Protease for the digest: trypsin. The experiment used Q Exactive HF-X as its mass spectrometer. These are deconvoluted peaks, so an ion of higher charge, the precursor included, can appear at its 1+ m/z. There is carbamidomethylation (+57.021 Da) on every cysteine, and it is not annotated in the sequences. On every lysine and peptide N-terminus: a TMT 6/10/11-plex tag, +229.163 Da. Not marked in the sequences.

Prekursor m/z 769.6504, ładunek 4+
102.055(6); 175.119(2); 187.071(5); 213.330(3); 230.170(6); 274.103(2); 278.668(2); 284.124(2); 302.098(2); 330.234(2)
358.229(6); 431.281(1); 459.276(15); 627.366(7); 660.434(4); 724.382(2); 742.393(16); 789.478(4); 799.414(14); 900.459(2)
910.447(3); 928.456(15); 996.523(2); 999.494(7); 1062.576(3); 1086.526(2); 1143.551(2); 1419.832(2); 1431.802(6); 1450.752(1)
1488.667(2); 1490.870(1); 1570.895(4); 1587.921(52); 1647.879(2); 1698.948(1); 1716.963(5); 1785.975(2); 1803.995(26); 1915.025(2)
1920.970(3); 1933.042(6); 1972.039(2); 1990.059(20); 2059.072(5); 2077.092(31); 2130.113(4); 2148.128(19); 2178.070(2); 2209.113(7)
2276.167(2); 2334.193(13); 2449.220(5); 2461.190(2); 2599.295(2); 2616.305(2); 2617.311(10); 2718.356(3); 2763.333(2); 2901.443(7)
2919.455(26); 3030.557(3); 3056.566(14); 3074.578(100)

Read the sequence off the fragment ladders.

Precursor m/z 769.6504, charge 4+, neutral mass 3074.572 Da.

Reading the y ions from the C-terminus, with water plus a proton (19.018) as the start:
y1 175.119: +156.101 = R
y? 660.434: +485.315 = possibly K(+229.16) + Q
y? 789.478: +129.044 = E
y? 1062.576: +273.098 = possibly C(+57.02) + L/I, or S + W
y? 1419.832: +357.256 = K(+229.16)
y? 1490.870: +71.038 = A
y? 1587.921: +97.051 = P
y? 1716.963: +129.042 = E
y? 1803.995: +87.032 = S
y? 1933.042: +129.047 = E
y? 1990.059: +57.017 = G
y? 2077.092: +87.033 = S
y? 2148.128: +71.036 = A
y? 2334.193: +186.065 = possibly W, or A + D, or E + G
y? 2449.220: +115.027 = D
y? 2617.311: +168.091 = possibly A + P
y? 2718.356: +101.045 = T
Last y ion to whole peptide (MH+): 357.22 = Q with the terminal +229.16

b fragments, read from the N-terminus, starting with one proton (1.007):
b1 358.229: +357.222 = Q with the terminal +229.16
b2 459.276: +101.047 = T
b4 627.366: +168.090 = possibly A + P
b5 742.393: +115.027 = D
b6 799.414: +57.021 = G
b7 928.456: +129.042 = E
b8 999.494: +71.038 = A
b9 1086.526: +87.032 = S
b10 1143.551: +57.025 = G
b? 1488.667: +345.116 = unidentified residues

Combined: QT[gap 168.090]DGEASGESEPAK[gap 273.098]E[gap 485.315]R. These steps give only the mass of each gap.

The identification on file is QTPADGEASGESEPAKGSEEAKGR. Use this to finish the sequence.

168.090 = PA (calculated 168.090)
273.098 = GSE (calculated 273.096)
485.315 = AK(tmt)G (calculated 485.316)
The whole peptide comes to 3074.572 Da, against 3074.572 measured.

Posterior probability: 0.99
Labelled peaks:
175.119	y1
660.434	y4
789.478	y5
1062.576	y8
1419.832	y9
1490.870	y10
1587.921	y11
1716.963	y12
1803.995	y13
1933.042	y14
1990.059	y15
2077.092	y16
2148.128	y17
2334.193	y19
2449.220	y20
2617.311	y22
2718.356	y23
358.229	b1
459.276	b2
627.366	b4
742.393	b5
799.414	b6
928.456	b7
999.494	b8
1086.526	b9
1143.551	b10
1488.667	b13
2901.443	b23
1570.895	y11-NH3
1698.948	y12-H2O
1785.975	y13-H2O
1915.025	y14-H2O
1972.039	y15-H2O
2059.072	y16-H2O
2130.113	y17-H2O
2599.295	y22-H2O
724.382	b5-H2O
910.447	b7-H2O
330.234	a1
431.281	a2
900.459	a7
187.071	int AD
274.103	int SGE
284.124	int PAD
302.098	int DGE
102.055	imm. E
230.170	cleaved tag